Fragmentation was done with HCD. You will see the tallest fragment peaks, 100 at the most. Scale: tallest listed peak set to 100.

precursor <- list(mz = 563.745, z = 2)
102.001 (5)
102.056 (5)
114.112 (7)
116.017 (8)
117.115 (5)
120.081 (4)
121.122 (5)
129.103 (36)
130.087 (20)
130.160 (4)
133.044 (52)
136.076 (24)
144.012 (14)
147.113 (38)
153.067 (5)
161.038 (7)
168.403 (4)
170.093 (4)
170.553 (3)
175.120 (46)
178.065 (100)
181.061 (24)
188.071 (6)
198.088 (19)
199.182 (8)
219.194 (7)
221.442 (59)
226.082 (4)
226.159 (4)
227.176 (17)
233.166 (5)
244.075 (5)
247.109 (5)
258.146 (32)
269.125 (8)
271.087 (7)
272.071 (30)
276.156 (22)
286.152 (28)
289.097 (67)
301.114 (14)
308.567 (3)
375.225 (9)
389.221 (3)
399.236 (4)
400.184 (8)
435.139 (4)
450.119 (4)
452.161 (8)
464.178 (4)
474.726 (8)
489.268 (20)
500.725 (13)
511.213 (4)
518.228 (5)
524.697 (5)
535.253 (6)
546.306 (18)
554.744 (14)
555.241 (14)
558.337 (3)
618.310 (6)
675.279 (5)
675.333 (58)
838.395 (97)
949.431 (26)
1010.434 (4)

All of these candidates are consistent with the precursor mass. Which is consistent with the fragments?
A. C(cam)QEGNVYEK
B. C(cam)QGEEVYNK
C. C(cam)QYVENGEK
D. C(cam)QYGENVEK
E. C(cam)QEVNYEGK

Option D.

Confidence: very strong
Fragment ions: 838.395 y7; 289.097 b2; 675.333 y6; 133.044 a1; 147.113 y1; 129.103 y1-H2O; 258.146 y2-H2O; 272.071 b2-NH3; 949.431 y8-NH3; 136.076 immonium Y; 276.156 y2; 130.087 y1-NH3; 489.268 y4; 555.241 precursor-H2O²⁺ iso1; 554.744 precursor-H2O²⁺; 301.114 internal GEN; 375.225 y3; 400.184 internal GENV; 452.161 b3; 474.726 y8-H2O²⁺; 271.087 b2-H2O; 618.310 y5; 102.056 immonium E; 464.178 internal YGEN; 435.139 b3-NH3